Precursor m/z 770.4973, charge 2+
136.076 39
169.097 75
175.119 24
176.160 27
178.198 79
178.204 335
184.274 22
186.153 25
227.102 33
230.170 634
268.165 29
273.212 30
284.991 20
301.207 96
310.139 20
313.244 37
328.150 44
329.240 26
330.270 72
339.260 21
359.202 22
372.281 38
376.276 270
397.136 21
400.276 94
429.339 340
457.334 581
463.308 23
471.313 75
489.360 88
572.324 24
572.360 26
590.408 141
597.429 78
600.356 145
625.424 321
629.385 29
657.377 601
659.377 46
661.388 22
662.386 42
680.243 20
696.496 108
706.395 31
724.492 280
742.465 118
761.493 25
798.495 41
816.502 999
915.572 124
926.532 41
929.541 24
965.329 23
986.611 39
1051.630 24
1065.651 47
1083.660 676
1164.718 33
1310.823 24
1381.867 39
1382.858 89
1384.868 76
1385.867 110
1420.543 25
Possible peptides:
#1 K(+229.16)VPAVPETLK(+229.16), 0.95
Formula: C66[13C]8H128N14[15N]2O18
Monoisotopic mass: 1538.9802 Da
Precursor mass error: -0.1 ppm
Matched intensity: 66%
Bonds covered: 7 of 9
Protein: Large ribosomal subunit protein uL30 (Rpl7, P14148)
Peaks accounted for: 169.10 int PA, 227.10 int PE, 230.17 intact tag, 268.17 int VPA, 310.14 int PET-H2O, 328.15 int PET, 330.27 a1, 376.28 y1, 429.34 a2, 457.33 b2, 489.36 y2, 590.41 y3, 597.43 a4, 625.42 b4, 696.50 a5, 724.49 b5, 761.49 prec-H2O++, 798.50 y5-H2O, 816.50 y5, 915.57 y6, 986.61 y7, 1051.63 b8, 1065.65 y8-H2O, 1083.66 y8, 1164.72 b9

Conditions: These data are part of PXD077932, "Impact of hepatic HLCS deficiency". organism=Mus musculus. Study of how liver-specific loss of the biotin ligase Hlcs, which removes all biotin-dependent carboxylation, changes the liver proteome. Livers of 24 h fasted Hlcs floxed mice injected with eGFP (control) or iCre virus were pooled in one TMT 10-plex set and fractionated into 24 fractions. Experimental condition: run type: fraction series; material: liver; genotype: Hlcs floxed; time: 24 h fasted; tmt mix: eGFP-injected control and iCre-injected Hlcs liver knockout; fraction: 4. Enzymatic digestion was performed using trypsin. Tandem mass spectra were obtained on Orbitrap Fusion Lumos by means of HCD fragmentation.